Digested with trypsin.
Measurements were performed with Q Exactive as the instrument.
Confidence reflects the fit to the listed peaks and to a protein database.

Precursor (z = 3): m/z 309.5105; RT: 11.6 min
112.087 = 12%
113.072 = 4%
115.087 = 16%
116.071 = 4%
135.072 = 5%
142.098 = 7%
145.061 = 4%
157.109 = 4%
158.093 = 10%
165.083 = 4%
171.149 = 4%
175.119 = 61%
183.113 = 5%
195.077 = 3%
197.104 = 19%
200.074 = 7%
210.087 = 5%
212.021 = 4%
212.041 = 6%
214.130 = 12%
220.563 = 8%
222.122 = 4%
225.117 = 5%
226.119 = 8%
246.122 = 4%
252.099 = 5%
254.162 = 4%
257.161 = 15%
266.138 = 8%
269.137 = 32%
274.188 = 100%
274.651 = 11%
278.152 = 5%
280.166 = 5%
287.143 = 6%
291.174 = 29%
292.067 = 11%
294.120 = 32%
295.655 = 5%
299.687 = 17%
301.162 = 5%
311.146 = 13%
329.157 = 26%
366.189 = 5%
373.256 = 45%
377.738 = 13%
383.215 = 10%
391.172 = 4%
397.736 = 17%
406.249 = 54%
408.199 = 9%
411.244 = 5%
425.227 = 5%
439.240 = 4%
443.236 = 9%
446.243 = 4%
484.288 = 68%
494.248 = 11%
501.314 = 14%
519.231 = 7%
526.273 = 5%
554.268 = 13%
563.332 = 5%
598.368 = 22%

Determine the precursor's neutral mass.
Evaluating 3 × (m/z − 1.00728) gives 925.510 Da.

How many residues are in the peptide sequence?
Residues: 8.

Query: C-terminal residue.
R (arginine).

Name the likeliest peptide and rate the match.
- DGRPQVVR 99%

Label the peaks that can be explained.
y1	175.119
y2	274.188
y3	373.256
y4	501.314
y5	598.368
y5²⁺	299.687
y6²⁺	377.738
y7²⁺	406.249
b3	329.157
b3²⁺	165.083
b5	554.268
y1-H2O	157.109
y1-NH3	158.093
y2-NH3	257.161
y4-NH3	484.288
y5-NH3²⁺	291.174
y7-NH3²⁺	397.736
b3-H2O	311.146
b4-H2O	408.199
a2	145.061
a3	301.162
a5	526.273
GR internal	214.130
PQ internal	226.119
RP internal	254.162
GRPQ internal	439.240
R-NH3 immonium	112.087

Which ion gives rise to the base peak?
The identity of the m/z 274.188 peak is y2: the last 2 residues (VR), charge 1+.